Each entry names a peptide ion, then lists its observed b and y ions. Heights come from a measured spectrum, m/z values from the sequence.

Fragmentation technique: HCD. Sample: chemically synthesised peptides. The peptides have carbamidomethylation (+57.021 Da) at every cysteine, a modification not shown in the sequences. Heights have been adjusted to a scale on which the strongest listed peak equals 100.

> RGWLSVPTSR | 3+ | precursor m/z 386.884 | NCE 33
175.119	19.0 = y1
214.130	2.0 = b2
230.629	32.0 = y4²⁺
262.151	8.0 = y2
300.666	3.0 = b5²⁺
363.199	31.0 = y3
400.209	13.0 = b3
460.251	100.0 = y4
513.293	16.0 = b4
559.320	4.0 = y5
600.325	36.0 = b5
646.352	3.0 = y6
699.394	3.0 = b6

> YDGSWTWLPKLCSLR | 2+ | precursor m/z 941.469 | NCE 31
175.119	7.0 = y1
279.098	6.0 = b2
288.203	2.0 = y2
336.119	4.0 = b3
375.235	2.0 = y3
423.151	5.0 = b4
437.252	4.0 = y7²⁺
535.266	5.0 = y4
586.834	1.0 = y9²⁺
609.230	2.0 = b5
637.358	4.0 = y10²⁺
648.350	7.0 = y5
710.278	1.0 = b6
730.398	4.0 = y11²⁺
773.914	1.0 = y12²⁺
776.445	3.0 = y6
802.424	6.0 = y13²⁺
859.938	1.0 = y14²⁺
873.497	100.0 = y7
896.357	1.0 = b7
986.582	34.0 = y8
1009.441	1.0 = b8
1172.661	28.0 = y9
1273.708	23.0 = y10
1459.788	4.0 = y11

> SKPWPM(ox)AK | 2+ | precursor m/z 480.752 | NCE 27
216.134	39.0 = b2
373.189	62.0 = y6²⁺
437.236	3.0 = y7²⁺
462.238	39.0 = y4
648.317	5.0 = y5
745.370	100.0 = y6

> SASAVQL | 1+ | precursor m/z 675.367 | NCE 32
132.102	3.2 = y1
159.076	25.8 = b2
246.108	27.4 = b3
260.160	50.0 = y2
317.146	100.0 = b4
359.229	12.9 = y3
416.214	46.8 = b5
544.273	6.5 = b6

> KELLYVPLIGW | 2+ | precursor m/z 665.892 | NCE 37
205.097	77.0 = y1
258.145	11.0 = b2
262.119	100.0 = y2
324.192	1.0 = b5²⁺
371.229	15.0 = b3
373.726	2.0 = b6²⁺
375.203	9.0 = y3
422.252	1.0 = b7²⁺
484.313	13.0 = b4
585.340	19.0 = y5
647.376	25.0 = b5
684.408	4.0 = y6
746.445	75.0 = b6
843.497	7.0 = b7
956.582	30.0 = b8
1069.666	6.0 = b9
1126.687	3.0 = b10

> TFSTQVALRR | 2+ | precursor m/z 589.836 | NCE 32
175.119	100.0 = y1
249.123	56.0 = b2
331.220	5.0 = y2
336.155	15.0 = b3
371.738	6.0 = y6²⁺
422.262	14.0 = y7²⁺
444.304	5.0 = y3
465.778	45.0 = y8²⁺
515.341	18.0 = y4
539.312	25.0 = y9²⁺
614.410	14.0 = y5
742.468	5.0 = y6
843.516	9.0 = y7
848.451	4.0 = b8
930.548	22.0 = y8
1004.552	36.0 = b9

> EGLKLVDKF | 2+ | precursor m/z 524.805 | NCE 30
166.086	76.0 = y1
187.071	29.0 = b2
294.181	100.0 = y2
300.155	13.0 = b3
375.231	14.0 = y6²⁺
409.208	38.0 = y3
428.250	12.0 = b4
431.773	12.0 = y7²⁺
442.266	61.0 = b8²⁺
460.284	46.0 = y8²⁺
508.277	31.0 = y4
541.334	24.0 = b5
621.361	41.0 = y5
640.403	27.0 = b6
749.456	29.0 = y6
755.430	55.0 = b7
862.540	5.0 = y7

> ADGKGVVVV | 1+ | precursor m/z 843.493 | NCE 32
372.188	15.0 = b4
429.209	32.0 = b5
528.278	100.0 = b6
627.346	93.0 = b7
657.429	8.0 = y7
726.414	44.0 = b8

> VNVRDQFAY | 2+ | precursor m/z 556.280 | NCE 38
182.081	84.0 = y1
214.119	20.0 = b2
253.118	24.0 = y2
292.661	3.0 = b5²⁺
313.187	2.0 = b3
356.690	4.0 = b6²⁺
400.187	2.0 = y3
430.225	1.0 = b7²⁺
469.288	7.0 = b4
584.315	31.0 = b5
712.374	100.0 = b6
799.373	9.0 = y6
859.442	52.0 = b7
898.442	13.0 = y7
930.479	27.0 = b8
1012.485	16.0 = y8

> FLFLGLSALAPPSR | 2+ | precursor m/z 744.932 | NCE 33
175.119	7.0 = y1
261.160	64.0 = b2
359.204	4.0 = y3
408.228	30.0 = b3
456.257	100.0 = y4
521.312	2.0 = b4
527.294	36.0 = y5
578.334	7.0 = b5
640.378	26.0 = y6
691.418	3.0 = b6
711.415	28.0 = y7
798.447	54.0 = y8
911.531	19.0 = y9
962.571	1.0 = b9
968.552	76.0 = y10
1081.636	26.0 = y11
1228.705	18.0 = y12